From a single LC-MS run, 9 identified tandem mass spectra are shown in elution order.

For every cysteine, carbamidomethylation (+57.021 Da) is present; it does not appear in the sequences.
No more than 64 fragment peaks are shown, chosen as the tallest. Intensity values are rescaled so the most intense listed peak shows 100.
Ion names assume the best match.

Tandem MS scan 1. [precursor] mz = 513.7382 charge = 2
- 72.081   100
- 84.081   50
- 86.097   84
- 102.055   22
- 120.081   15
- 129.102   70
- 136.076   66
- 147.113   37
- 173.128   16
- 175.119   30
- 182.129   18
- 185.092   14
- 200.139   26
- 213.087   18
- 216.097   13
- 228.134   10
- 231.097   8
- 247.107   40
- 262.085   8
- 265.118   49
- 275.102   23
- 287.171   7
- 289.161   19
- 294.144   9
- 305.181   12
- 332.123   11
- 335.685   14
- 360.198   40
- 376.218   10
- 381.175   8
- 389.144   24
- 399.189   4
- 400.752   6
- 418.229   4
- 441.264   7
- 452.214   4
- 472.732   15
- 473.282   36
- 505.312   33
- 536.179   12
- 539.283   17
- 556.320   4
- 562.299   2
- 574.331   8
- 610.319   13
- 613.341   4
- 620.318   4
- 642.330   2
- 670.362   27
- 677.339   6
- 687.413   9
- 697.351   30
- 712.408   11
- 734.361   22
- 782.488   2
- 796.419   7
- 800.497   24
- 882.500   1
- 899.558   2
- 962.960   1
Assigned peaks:
86.097: immonium L/I
102.055: a1
136.076: immonium Y
175.119: y1
262.085: int(GGM(ox))
265.118: a2
275.102: b2-H2O
289.161: y2
332.123: b3-H2O
360.198: y3
389.144: b4-H2O
473.282: y4
536.179: b5-H2O
556.320: y5-CH4SO
613.341: y6-CH4SO
620.318: y5
670.362: y7-CH4SO
677.339: y6
734.361: y7
Assignment: EYGGM(ox)LANR
Est. probability: 0.99
Modifications: oxidation on M5
Share of listed intensity explained: 41%

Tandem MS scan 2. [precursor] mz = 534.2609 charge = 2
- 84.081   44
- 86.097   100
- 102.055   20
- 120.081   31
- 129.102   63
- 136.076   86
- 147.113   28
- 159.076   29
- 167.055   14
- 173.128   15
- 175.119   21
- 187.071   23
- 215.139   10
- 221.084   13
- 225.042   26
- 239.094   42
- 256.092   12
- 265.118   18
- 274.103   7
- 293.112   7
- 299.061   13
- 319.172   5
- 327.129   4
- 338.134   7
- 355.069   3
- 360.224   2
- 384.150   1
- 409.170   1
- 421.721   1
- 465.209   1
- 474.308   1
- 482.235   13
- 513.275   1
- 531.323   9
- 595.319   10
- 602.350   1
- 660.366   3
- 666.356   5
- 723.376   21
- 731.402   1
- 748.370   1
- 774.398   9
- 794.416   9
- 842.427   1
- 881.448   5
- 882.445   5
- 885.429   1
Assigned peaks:
86.097: immonium L/I
136.076: immonium Y
159.076: a2
175.119: y1
187.071: b2
256.092: b3-H2O
274.103: b3
319.172: y3
327.129: b4-H2O
384.150: b5-H2O
465.209: y4-NH3
482.235: y4
595.319: y5
666.356: y6
723.376: y7
794.416: y8
881.448: y9
882.445: y9+i
Assignment: DASAGAIYGSR
Est. probability: 0.99
Modifications: none
Share of listed intensity explained: 48%

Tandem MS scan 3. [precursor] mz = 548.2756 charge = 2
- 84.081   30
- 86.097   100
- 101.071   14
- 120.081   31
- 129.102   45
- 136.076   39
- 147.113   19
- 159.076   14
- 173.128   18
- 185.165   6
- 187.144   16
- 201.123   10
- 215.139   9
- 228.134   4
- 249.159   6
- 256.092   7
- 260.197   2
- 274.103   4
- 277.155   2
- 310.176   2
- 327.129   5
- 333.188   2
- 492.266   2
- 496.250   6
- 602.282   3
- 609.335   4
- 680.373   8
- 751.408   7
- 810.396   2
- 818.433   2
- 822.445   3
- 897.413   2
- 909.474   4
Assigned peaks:
86.097: immonium L/I
136.076: immonium Y
159.076: a2
249.159: int(IY-CO)
256.092: b3-H2O
274.103: b3
277.155: int(IY)
327.129: b4-H2O
333.188: y3
496.250: y4
609.335: y5
680.373: y6
751.408: y7
822.445: y8
909.474: y9
Assignment: DASAAAIYGTR
Est. probability: 0.99
Modifications: none
Share of listed intensity explained: 49%

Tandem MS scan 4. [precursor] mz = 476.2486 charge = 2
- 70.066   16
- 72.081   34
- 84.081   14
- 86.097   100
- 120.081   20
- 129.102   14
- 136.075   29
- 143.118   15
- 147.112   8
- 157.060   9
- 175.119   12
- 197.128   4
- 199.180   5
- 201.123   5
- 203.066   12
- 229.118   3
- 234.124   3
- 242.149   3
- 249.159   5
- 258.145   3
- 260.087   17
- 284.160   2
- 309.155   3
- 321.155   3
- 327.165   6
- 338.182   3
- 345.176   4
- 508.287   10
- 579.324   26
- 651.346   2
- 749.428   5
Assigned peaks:
86.097: immonium L/I
136.075: immonium Y
175.119: y1
203.066: b2
242.149: int(GIA)
260.087: b3
321.155: y2-NH3
338.182: y2
508.287: y4
579.324: y5
749.428: y7
Assignment: SDGIAGLYR
Est. probability: 0.90
Modifications: none
Share of listed intensity explained: 55%

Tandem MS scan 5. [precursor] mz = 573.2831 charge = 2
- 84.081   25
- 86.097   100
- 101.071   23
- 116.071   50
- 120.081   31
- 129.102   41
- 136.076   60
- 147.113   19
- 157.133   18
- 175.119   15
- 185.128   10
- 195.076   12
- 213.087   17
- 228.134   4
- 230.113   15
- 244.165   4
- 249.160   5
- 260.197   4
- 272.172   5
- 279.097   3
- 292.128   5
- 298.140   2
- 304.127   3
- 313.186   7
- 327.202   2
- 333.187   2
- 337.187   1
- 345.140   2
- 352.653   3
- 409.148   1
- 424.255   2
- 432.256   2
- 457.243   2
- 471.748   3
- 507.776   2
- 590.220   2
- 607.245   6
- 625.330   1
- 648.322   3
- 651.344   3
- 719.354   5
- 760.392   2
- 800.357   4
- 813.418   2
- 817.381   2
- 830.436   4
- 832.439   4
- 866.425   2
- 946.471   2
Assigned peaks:
86.097: immonium L/I
101.071: immonium Q
116.071: y1
136.076: immonium Y
213.087: y2-NH3
230.113: y2
292.128: b2
327.202: int(LVN)
424.255: y4-H2O
590.220: b6-NH3
607.245: b6
800.357: b8-NH3
817.381: b8
Assignment: YQGNSGPLVNP
Est. probability: 0.85
Modifications: none
Share of listed intensity explained: 53%

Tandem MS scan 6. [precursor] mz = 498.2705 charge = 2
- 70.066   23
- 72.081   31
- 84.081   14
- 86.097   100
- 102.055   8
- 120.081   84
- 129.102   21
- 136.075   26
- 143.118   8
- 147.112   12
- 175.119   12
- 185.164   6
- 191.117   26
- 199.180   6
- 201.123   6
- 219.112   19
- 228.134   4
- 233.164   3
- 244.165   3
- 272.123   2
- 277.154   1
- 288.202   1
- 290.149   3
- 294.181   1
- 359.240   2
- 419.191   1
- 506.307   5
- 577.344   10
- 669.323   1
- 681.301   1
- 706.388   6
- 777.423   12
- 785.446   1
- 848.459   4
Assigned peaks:
86.097: immonium L/I
102.055: immonium E
120.081: immonium F
175.119: y1
191.117: a2
219.112: b2
272.123: int(AAE)
290.149: b3
359.240: y3
419.191: b4
506.307: y4
577.344: y5
706.388: y6
777.423: y7
848.459: y8
Assignment: FAAEAFLAR
Est. probability: 0.98
Modifications: none
Share of listed intensity explained: 63%

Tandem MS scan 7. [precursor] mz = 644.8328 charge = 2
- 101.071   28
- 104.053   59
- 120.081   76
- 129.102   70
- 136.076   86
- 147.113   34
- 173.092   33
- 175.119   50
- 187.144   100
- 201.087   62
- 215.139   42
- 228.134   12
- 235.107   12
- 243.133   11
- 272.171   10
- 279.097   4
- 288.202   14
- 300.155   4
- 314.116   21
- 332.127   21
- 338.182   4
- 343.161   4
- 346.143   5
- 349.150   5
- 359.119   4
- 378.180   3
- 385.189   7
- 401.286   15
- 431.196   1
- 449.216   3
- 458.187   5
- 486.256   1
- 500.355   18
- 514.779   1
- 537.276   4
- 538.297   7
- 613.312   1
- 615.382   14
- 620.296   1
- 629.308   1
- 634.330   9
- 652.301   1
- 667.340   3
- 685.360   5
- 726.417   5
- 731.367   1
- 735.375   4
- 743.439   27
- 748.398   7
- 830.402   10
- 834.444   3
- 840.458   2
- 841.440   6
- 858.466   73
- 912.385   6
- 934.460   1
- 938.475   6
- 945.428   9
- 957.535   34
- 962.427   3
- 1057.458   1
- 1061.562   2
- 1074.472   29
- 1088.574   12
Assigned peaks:
101.071: immonium Q
104.053: immonium M
173.092: a2
175.119: y1
201.087: b2
288.202: y2
314.116: b3-H2O
332.127: b3
343.161: int(VDQ)
346.143: int(MVD)
359.119: int(DQD)
401.286: y3
431.196: b4
458.187: int(VDQD)
500.355: y4
615.382: y5
726.417: y6-NH3
743.439: y6
840.458: y7-H2O
841.440: y7-NH3
858.466: y7
957.535: y8
1088.574: y9
Assignment: EAMVDQDVILR
Est. probability: 0.99
Modifications: none
Share of listed intensity explained: 46%

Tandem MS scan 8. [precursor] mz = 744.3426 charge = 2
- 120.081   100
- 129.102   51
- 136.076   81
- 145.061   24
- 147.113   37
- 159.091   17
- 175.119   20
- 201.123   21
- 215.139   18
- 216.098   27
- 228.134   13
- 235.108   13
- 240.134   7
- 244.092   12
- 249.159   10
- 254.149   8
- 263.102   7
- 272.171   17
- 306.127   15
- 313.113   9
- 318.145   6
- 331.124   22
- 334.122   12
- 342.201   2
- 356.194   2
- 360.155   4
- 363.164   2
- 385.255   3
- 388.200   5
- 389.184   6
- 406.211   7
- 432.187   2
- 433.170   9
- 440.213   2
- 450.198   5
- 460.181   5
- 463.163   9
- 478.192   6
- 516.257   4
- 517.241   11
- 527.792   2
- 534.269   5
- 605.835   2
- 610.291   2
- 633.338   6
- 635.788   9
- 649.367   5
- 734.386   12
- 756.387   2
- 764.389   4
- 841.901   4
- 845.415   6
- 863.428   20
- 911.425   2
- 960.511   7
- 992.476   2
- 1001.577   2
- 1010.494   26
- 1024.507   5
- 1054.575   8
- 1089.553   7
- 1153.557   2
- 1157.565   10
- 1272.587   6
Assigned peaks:
120.081: immonium F
129.102: y1-H2O
145.061: b2
147.113: y1
201.123: int(TV)
216.098: b3
228.134: int(VQ)
235.108: int(DF-CO)
244.092: int(GAD)
263.102: int(DF)
313.113: b4-H2O
331.124: b4
356.194: int(VQQ)
388.200: y3-H2O
389.184: y3-NH3
406.211: y3
450.198: a5
460.181: b5-H2O
478.192: b5
516.257: y4-H2O
517.241: y4-NH3
534.269: y4
633.338: y5
734.386: y6
845.415: y7-H2O
863.428: y7
1010.494: y8
1157.565: y9
1272.587: y10
Assignment: SGADFFETVQQMK
Est. probability: 0.99
Modifications: none
Share of listed intensity explained: 61%

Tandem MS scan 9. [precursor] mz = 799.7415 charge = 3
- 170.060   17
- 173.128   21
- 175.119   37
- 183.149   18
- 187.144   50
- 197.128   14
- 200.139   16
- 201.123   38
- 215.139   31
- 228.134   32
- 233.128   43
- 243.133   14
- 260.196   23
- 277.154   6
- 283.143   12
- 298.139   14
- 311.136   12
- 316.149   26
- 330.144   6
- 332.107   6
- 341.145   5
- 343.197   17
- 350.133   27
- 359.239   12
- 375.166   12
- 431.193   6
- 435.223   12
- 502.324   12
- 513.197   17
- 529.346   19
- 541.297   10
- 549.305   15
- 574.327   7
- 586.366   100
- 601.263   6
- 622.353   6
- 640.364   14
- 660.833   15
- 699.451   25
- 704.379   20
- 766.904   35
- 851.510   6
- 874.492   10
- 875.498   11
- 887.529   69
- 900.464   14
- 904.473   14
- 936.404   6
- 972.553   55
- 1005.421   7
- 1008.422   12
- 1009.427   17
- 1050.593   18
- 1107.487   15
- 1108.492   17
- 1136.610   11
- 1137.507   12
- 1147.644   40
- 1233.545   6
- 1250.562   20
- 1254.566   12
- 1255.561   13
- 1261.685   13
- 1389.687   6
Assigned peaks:
175.119: y1
228.134: int(LGG)
350.133: int(YGE)
359.239: y3
375.166: int(NPY)
529.346: y5
574.327: y11²⁺
586.366: y6
699.451: y7
887.529: y9
936.404: b9
1005.421: b10-H2O
1050.593: y10
1147.644: y11
1233.545: b12-NH3
1250.562: b12
1261.685: y12
Assignment: VGYGETSNQSINPYSTLGGLAIR
Est. probability: 0.90
Modifications: none
Share of listed intensity explained: 37%

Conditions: Peptides were generated by digestion with trypsin. Mass spectrometer: Q Exactive HF.